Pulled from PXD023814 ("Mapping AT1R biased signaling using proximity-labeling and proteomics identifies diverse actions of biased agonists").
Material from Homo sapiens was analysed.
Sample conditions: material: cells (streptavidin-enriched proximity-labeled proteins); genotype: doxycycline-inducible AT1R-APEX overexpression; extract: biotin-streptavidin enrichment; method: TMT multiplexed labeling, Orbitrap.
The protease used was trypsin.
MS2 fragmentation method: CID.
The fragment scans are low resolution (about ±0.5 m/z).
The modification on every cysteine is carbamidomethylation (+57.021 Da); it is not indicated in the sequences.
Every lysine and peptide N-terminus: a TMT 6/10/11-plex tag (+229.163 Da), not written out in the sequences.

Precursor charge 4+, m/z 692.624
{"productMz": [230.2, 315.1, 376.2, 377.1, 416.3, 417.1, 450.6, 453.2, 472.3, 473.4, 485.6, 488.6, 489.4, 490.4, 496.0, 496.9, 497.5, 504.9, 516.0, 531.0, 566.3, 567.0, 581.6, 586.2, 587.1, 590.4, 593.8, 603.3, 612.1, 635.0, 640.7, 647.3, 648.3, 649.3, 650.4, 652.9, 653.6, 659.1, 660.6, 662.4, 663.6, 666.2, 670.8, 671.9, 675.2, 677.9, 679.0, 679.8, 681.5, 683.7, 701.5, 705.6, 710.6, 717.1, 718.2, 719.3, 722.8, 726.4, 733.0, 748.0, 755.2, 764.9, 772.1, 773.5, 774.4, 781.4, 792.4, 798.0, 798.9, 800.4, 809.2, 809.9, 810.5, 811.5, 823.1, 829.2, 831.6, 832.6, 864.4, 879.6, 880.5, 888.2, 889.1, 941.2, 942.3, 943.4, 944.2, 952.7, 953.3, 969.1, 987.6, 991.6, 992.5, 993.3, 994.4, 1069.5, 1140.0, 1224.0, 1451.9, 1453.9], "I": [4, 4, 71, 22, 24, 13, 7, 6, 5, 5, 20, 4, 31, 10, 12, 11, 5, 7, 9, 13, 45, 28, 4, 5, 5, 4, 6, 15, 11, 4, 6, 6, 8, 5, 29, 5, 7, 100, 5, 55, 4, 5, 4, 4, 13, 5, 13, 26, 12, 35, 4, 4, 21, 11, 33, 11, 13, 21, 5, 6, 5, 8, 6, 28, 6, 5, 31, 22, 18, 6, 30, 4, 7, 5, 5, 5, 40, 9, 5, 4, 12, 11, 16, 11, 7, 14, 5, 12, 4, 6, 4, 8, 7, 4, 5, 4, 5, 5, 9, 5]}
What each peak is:
376.2 → y1 +K
489.4 → y2 +I
603.3 → y3 +N
864.4 → y6 +SSS
659.1 → y10^2
722.8 → y11^2 +Q
773.5 → y12^2 +T
809.2 → y13^2 +A
889.1 → y14^2 +C
969.1 → y15^2 +C
718.2 → b4
416.3 → b5^2 +L
991.6 → b6 +C
662.4 → b9^2 +CAT
726.4 → b10^2 +Q
888.2 → b13^2 +PII
952.7 → b14^2 +E
943.4 → b14-H2O^2
315.1 → a1
831.6 → b12^2 or b5
377.1 → y1 13C
490.4 → y2 13C
719.3 → b4 13C
Interpretation: LEVFLCCATQPIIESSSNIK
Confidence: 0.99
Other contenders: none
PTMs: only the fixed ones; Chemical formula: C116[13C]8H205N27[15N]2O37S2; Calculated mass: 2766.4702 Da; Share of listed intensity explained: 45%; Bond coverage: 12 of 19; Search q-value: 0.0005; Protein's organism: Homo sapiens; Observed mass: 2766.467 Da; Order not shown by the fragments: L1-F4, P11-I13